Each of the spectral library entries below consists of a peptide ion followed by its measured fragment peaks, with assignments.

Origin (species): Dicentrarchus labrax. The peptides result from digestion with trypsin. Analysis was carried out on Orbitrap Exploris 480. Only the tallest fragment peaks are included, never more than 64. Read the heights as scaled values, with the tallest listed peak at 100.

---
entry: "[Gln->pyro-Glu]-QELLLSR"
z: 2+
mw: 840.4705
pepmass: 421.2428
mz_values: [120.081, 129.066, 129.102, 130.061, 130.086, 133.043, 147.113, 158.092, 159.092, 167.081, 170.060, 175.119, 185.092, 185.165, 199.181, 201.123, 202.120, 210.026, 211.009, 212.103, 213.083, 213.161, 227.113, 227.176, 240.098, 241.078, 241.107, 245.124, 262.151, 325.185, 326.172, 340.196, 353.182, 354.170, 357.225, 358.209, 359.206, 375.235, 382.219, 388.219, 402.737, 411.745, 438.272, 439.266, 448.255, 466.266, 470.306, 471.298, 488.319, 544.326, 563.322, 579.352, 583.388, 584.383, 601.403, 602.531, 611.387, 627.313, 648.370, 666.381, 684.385, 712.437, 730.448, 740.420]
intensity_values: [3, 2, 3, 2, 2, 1, 3, 9, 2, 1, 2, 33, 1, 4, 5, 2, 1, 2, 4, 100, 2, 1, 1, 6, 79, 3, 7, 12, 26, 2, 3, 2, 27, 8, 2, 6, 1, 45, 1, 1, 3, 23, 4, 2, 1, 20, 2, 2, 49, 2, 2, 6, 3, 2, 99, 1, 3, 2, 2, 3, 2, 4, 9, 2]
ann: [null, null, null, null, null, null, null, "y(1)-NH3", null, null, null, "y(1)", null, null, "internal LL-CO", "internal LS", null, null, null, null, null, null, null, "internal LL", null, null, null, "y(2)-NH3", "y(2)", null, "a(3)", null, null, "b(3)", "y(3)-H2O", "y(3)-NH3", null, "y(3)", null, null, null, null, null, null, null, null, "y(4)-H2O", null, "y(4)", null, null, null, "y(5)-H2O", null, "y(5)", null, null, null, null, null, null, "y(6)-H2O", "y(6)", null]
Match probability: 99%

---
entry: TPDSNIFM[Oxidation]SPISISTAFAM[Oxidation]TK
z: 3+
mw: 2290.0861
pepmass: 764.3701
mz_values: [120.081, 129.102, 136.076, 141.102, 147.113, 169.097, 173.128, 183.149, 201.124, 203.119, 206.099, 211.143, 248.161, 251.121, 267.116, 279.117, 280.165, 284.124, 295.110, 369.213, 373.148, 374.152, 395.197, 397.208, 425.181, 458.243, 459.242, 461.703, 466.233, 496.209, 544.740, 593.811, 595.311, 613.302, 617.808, 625.809, 628.291, 684.341, 721.385, 721.830, 723.373, 737.439, 743.849, 775.362, 785.388, 790.414, 808.420, 838.409, 854.410, 872.417, 922.386, 967.497, 985.509, 991.414, 1008.536, 1009.417, 1010.436, 1072.535, 1082.520, 1153.563, 1186.618, 1234.615, 1250.613, 1288.596]
intensity_values: [78, 54, 49, 28, 29, 26, 24, 41, 21, 15, 19, 11, 20, 81, 58, 17, 24, 51, 15, 17, 23, 29, 21, 29, 13, 12, 21, 15, 15, 14, 12, 21, 21, 26, 22, 100, 34, 21, 12, 14, 26, 20, 11, 20, 26, 16, 26, 15, 45, 51, 13, 16, 14, 21, 17, 31, 19, 31, 36, 22, 21, 42, 51, 16]
ann: ["F immonium", "y(1)-H2O", null, null, "y(1)", null, null, null, null, null, null, null, "y(2)", null, null, null, null, null, null, null, null, null, "y(3)", null, null, null, null, null, "y(4)", null, null, null, null, "y(5)", null, null, "b(6)", "y(6)", "y(7)-CH4SO", null, null, null, null, "b(7)", "y(7)", null, "y(8)-CH4SO", null, "y(8)-H2O", "y(8)", null, "y(9)-H2O", "y(9)", "b(9)-H2O", "y(10)-CH4SO", null, null, "y(10)", null, null, null, null, null, "b(12)-H2O"]
Match probability: 99%

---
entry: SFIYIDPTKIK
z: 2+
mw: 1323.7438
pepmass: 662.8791
mz_values: [120.081, 127.086, 129.102, 130.066, 130.086, 136.076, 145.097, 147.113, 155.081, 159.092, 169.134, 173.092, 173.129, 175.119, 199.108, 201.123, 207.113, 217.134, 229.120, 230.150, 233.165, 235.108, 249.160, 260.197, 274.119, 277.155, 303.170, 314.137, 327.203, 348.192, 388.292, 390.212, 392.182, 440.287, 442.230, 483.263, 489.277, 511.255, 515.279, 545.831, 555.317, 568.384, 586.393, 645.331, 646.312, 668.405, 701.420, 718.379, 759.402, 807.459, 814.505, 831.465, 855.500, 922.465, 944.552, 954.501, 961.544, 977.568, 984.539, 1025.538, 1062.586, 1090.652, 1097.624, 1126.583]
intensity_values: [31, 3, 39, 4, 13, 33, 9, 21, 3, 16, 4, 4, 28, 6, 4, 12, 100, 4, 4, 4, 5, 96, 28, 8, 4, 16, 5, 4, 20, 36, 5, 6, 4, 9, 7, 3, 5, 8, 3, 7, 6, 5, 75, 3, 4, 5, 33, 4, 4, 5, 44, 12, 8, 4, 4, 6, 3, 78, 3, 4, 7, 26, 6, 8]
ann: ["F immonium", null, "y(1)-H2O", null, "y(1)-NH3", "Y immonium", null, "y(1)", null, null, null, null, null, null, "internal PT", null, "a(2)", null, "internal ID", "internal TK", null, "b(2)", "internal IY-CO", "y(2)", null, "internal IY", null, "internal DPT", "internal PTK", "b(3)", "y(3)", null, "internal YID", "internal PTKI", "internal DPTK", "a(4)", null, "b(4)", null, "y(9)++", null, "y(5)-H2O", "y(5)", null, null, null, "y(6)", null, null, null, "y(7)", null, null, null, null, null, null, "y(8)", null, null, null, "y(9)", null, null]
Match probability: 99%

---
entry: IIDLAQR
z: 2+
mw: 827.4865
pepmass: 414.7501
mz_values: [120.081, 129.066, 129.102, 130.066, 130.086, 136.075, 142.123, 143.116, 147.113, 158.060, 159.092, 169.134, 170.060, 175.119, 187.144, 195.040, 199.180, 200.103, 201.123, 203.117, 214.086, 214.118, 215.139, 226.155, 227.176, 229.119, 231.114, 243.134, 244.165, 246.181, 286.150, 325.151, 326.965, 342.203, 343.161, 344.976, 369.611, 374.214, 375.208, 391.626, 398.202, 400.149, 405.606, 407.208, 427.618, 439.703, 472.222, 480.739, 481.244, 487.299, 489.249, 513.242, 535.289, 557.690, 585.297, 588.317, 602.325, 673.362, 699.350, 715.410, 717.360, 729.362, 730.368, 813.405]
intensity_values: [42, 13, 58, 10, 28, 8, 5, 6, 29, 4, 6, 4, 4, 22, 72, 5, 55, 4, 10, 4, 12, 8, 40, 5, 7, 6, 4, 19, 41, 4, 6, 4, 10, 5, 9, 98, 6, 9, 10, 9, 4, 6, 9, 5, 33, 4, 4, 4, 8, 25, 8, 7, 7, 4, 4, 42, 100, 3, 7, 28, 35, 6, 8, 4]
ann: [null, null, null, null, null, null, null, null, null, null, null, null, null, "y(1)", null, null, "a(2)", null, null, null, null, null, null, null, "b(2)", null, null, null, null, null, "y(2)-NH3", null, null, "b(3)", null, null, null, "y(3)", null, null, null, null, null, null, null, null, null, null, null, "y(4)", null, null, null, null, "y(5)-NH3", null, "y(5)", null, null, "y(6)", null, null, null, null]
Match probability: 98%

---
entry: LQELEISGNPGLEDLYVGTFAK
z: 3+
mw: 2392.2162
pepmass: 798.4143
mz_values: [120.081, 129.066, 129.102, 130.086, 136.076, 143.118, 147.113, 155.082, 175.072, 175.120, 183.113, 183.149, 200.139, 201.124, 202.083, 203.067, 218.150, 229.119, 242.151, 245.078, 258.109, 272.090, 316.151, 371.192, 374.251, 378.180, 399.745, 477.250, 512.233, 523.290, 588.357, 606.290, 613.321, 622.357, 644.322, 677.328, 705.375, 717.354, 773.892, 785.426, 805.427, 830.914, 869.528, 874.433, 918.507, 930.458, 938.948, 940.574, 996.471, 1013.534, 1039.994, 1040.973, 1047.569, 1083.506, 1132.509, 1141.019, 1142.555, 1143.587, 1145.524, 1146.523, 1176.602, 1287.644, 1304.649, 1433.689]
intensity_values: [55, 15, 83, 19, 76, 13, 36, 15, 17, 16, 27, 19, 17, 75, 14, 20, 27, 100, 25, 15, 13, 16, 18, 16, 16, 30, 31, 22, 16, 24, 15, 15, 13, 21, 13, 38, 19, 39, 22, 27, 34, 22, 19, 46, 21, 14, 26, 16, 35, 22, 19, 15, 37, 48, 14, 39, 39, 17, 13, 15, 25, 13, 26, 49]
ann: ["F immonium", null, "y(1)-H2O", "y(1)-NH3", "Y immonium", null, "y(1)", null, null, null, "y(3)++", null, "y(2)-H2O", "y(2)-NH3", null, null, "y(2)", null, "b(2)", null, null, null, null, "b(3)", null, null, null, null, "internal PGLED", "y(5)", null, null, "b(5)", "y(6)", null, null, "y(13)++", null, null, "y(7)", null, null, null, null, null, null, null, null, null, "y(9)", null, null, null, null, null, null, null, null, null, null, null, null, null, null]
Match probability: 99%

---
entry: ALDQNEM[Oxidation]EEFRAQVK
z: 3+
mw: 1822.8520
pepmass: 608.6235
mz_values: [120.081, 129.102, 130.086, 133.061, 136.076, 147.113, 157.134, 173.128, 175.119, 183.149, 185.128, 201.123, 205.098, 226.083, 229.118, 244.094, 246.181, 258.146, 281.115, 300.154, 390.212, 445.277, 454.262, 476.267, 508.773, 530.218, 545.216, 554.226, 563.263, 566.376, 577.294, 580.274, 591.258, 592.364, 599.815, 600.810, 641.805, 649.370, 666.831, 690.321, 698.829, 707.326, 722.354, 748.450, 753.850, 754.348, 762.858, 763.369, 779.869, 788.375, 803.364, 811.857, 820.374, 877.477, 888.442, 892.372, 907.514, 919.501, 956.364, 1005.466, 1006.517, 1016.537, 1089.575, 1153.565]
intensity_values: [16, 40, 12, 12, 5, 26, 100, 7, 14, 11, 26, 5, 4, 5, 5, 13, 8, 6, 6, 6, 5, 4, 8, 5, 9, 5, 4, 4, 5, 5, 7, 4, 8, 5, 4, 5, 6, 9, 8, 4, 19, 6, 8, 8, 6, 13, 9, 6, 6, 23, 5, 7, 35, 6, 6, 6, 7, 4, 7, 8, 10, 4, 6, 6]
ann: ["F immonium", "y(1)-H2O", "y(1)-NH3", null, null, "y(1)", "a(2)", null, null, null, "b(2)", "internal LD-CO", null, null, "internal LD", "internal DQ", "y(2)", null, null, "b(3)", null, "y(4)", null, null, null, null, null, null, null, null, "y(9)++", null, null, null, null, null, "y(10)++", null, "y(11)-CH4SO++", "y(11)-NH3++", "y(11)++", null, null, "y(6)", "y(12)-H2O++", "y(12)-NH3++", "y(12)++", null, null, "y(13)-CH4SO++", null, "y(13)-NH3++", "y(13)++", "y(7)", null, null, null, null, null, null, "y(8)", null, "y(9)-CH4SO", "y(9)"]
Match probability: 99%